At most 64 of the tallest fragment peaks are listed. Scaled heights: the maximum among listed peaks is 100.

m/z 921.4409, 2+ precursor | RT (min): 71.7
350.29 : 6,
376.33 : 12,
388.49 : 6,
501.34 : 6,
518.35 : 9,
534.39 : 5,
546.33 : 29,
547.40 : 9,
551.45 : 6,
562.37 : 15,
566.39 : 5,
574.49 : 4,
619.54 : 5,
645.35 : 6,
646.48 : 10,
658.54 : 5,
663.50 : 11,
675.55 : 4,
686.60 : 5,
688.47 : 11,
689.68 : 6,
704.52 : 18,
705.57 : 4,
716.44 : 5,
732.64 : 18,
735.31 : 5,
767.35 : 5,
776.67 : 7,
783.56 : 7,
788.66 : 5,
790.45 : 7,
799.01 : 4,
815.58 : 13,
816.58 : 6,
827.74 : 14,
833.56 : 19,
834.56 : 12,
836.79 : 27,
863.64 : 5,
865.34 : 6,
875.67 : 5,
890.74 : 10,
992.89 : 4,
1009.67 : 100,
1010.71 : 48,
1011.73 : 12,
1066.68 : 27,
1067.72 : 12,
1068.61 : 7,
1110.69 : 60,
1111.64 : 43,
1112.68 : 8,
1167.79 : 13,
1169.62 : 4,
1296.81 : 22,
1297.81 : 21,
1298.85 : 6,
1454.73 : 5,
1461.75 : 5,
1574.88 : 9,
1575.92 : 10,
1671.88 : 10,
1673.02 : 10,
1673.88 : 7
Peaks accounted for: 388.49 (y4), 551.45 (y5), 783.56 (y7), 1009.67 (y9), 1110.69 (y10), 1296.81 (y11), 1574.88 (y13), 1671.88 (y14), 836.79 (y14^2+), 546.33 (b4), 732.64 (b5), 833.56 (b6), 1454.73 (b11), 534.39 (y5-NH3), 827.74 (y14-H2O^2+), 815.58 (b6-H2O), 518.35 (a4), 704.52 (a5), 547.40 (b4 M+1), 816.58 (b6-H2O M+1), 834.56 (b6 M+1), 1010.71 (y9 M+1), 1111.64 (y10 M+1), 1297.81 (y11 M+1), 1575.92 (y13 M+1), 1673.02 (y14 M+1)
Leading candidate: (cam)-IPDYWTPETMYGLAK
Chance of being right: 0.80

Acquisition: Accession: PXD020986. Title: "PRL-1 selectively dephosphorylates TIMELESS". Material from Drosophila melanogaster was analysed. Conditions of this sample: strain: S2; material: cells, immunoprecipitated gel band. For digestion, trypsin was used. These are CID spectra acquired on LTQ Orbitrap Elite. Low-resolution MS/MS; allow 0.5 m/z on fragment masses.